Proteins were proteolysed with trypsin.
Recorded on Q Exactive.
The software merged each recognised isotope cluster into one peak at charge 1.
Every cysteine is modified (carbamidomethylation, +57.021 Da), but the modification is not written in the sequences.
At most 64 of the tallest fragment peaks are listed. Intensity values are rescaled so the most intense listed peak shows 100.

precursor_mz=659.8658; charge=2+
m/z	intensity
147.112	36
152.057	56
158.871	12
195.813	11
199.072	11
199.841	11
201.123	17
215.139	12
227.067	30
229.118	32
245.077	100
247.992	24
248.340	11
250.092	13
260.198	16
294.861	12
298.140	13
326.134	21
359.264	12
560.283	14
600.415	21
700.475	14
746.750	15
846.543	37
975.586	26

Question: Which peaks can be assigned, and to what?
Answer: y1+ (147.112); y2+ (260.198); y3+ (359.264); y5+ (600.415); y7+ (846.543); y8+ (975.586); b2+ (245.077); b2-H2O+ (227.067); b3-H2O+ (326.134); internal VE-CO (201.123); internal VE (229.118)

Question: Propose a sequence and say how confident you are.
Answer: EDVEFVQIVIK (prob. 99%)

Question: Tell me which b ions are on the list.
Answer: b2.